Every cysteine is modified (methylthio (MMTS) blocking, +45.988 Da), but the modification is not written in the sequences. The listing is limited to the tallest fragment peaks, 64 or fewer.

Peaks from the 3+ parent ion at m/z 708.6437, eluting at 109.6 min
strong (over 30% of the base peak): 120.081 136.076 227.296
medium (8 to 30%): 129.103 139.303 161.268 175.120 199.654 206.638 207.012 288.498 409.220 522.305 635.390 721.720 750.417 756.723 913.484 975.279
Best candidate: QDMQSDNFNMYDLIAYR
Probability correct: 0.90
Formula: C91H134N24O31S2; Bonds covered: 6 of 16; Precursor neutral mass: 2122.909 Da; Order taken from the database: Q1-M10, A15-Y16
Matched peaks: 175.12: y1+ +R, 409.22: y3+ +AY, 522.31: y4+ +I, 635.39: y5+ +L, 750.42: y6+ +D, 913.48: y7+ +Y, 120.08: immonium F, 136.08: immonium Y

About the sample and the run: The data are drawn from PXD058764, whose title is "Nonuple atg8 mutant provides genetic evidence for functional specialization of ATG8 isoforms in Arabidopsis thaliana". In terms of species, the sample is from Arabidopsis thaliana. Sample conditions: strain: Col-0; material: seedlings, 7-day-old; extract: streptavidin pull-down of biotinylated proteins, on-bead trypsin digest. The digest was prepared with trypsin. Acquisition details: instrument Orbitrap Exploris 480, fragmentation HCD.